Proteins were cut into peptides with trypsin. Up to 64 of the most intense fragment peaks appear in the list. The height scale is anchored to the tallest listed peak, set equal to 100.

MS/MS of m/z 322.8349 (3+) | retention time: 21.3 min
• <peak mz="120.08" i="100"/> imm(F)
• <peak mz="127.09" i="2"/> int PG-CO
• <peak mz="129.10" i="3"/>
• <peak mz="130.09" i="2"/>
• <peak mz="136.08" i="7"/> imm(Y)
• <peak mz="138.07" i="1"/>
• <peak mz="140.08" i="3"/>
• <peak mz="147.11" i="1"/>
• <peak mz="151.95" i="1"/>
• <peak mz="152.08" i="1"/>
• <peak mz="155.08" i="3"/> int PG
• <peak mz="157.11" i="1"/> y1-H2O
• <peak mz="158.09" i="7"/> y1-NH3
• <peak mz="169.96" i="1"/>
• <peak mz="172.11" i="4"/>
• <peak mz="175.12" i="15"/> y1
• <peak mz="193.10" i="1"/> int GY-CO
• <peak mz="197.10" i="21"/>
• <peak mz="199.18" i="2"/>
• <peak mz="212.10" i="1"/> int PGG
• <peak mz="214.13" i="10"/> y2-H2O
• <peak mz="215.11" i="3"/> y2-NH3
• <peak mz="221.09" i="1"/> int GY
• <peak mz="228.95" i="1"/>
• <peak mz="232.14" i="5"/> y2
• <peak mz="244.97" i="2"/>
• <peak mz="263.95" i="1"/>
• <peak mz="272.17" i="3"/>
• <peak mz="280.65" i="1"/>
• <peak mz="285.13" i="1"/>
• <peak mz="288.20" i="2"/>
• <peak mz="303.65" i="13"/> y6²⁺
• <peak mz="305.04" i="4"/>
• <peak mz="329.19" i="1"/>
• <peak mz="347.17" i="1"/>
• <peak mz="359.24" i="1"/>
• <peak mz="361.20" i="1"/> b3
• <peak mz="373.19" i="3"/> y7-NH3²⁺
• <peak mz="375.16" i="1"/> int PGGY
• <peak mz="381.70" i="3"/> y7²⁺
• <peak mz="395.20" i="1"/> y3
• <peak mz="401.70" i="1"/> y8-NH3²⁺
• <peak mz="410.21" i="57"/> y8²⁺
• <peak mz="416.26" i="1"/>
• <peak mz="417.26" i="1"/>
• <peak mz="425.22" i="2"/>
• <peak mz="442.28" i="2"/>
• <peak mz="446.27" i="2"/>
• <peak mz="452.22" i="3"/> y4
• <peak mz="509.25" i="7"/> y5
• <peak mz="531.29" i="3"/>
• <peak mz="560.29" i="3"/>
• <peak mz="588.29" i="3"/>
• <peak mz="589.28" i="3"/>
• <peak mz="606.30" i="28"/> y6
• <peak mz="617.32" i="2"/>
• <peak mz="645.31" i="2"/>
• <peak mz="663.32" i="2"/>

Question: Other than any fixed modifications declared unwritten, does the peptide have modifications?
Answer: No reportable modification.

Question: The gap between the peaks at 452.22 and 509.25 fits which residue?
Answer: The gap is 57.03, which matches glycine (G), residue mass 57.02.

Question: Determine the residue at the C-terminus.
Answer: Arginine, written R.

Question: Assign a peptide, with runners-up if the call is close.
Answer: FGRPGGYGR
Confidence: 0.99

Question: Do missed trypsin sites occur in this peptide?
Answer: Zero.

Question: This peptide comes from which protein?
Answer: RNA helicase (PTSG_06940, F2UF88, Salpingoeca rosetta), residues 149 to 157.

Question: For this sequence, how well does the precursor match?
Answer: Taking 322.8350 as the calculated m/z, the error equals -0.3 ppm.

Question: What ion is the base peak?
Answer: Peak m/z 120.08 -> imm(F): the immonium ion of phenylalanine.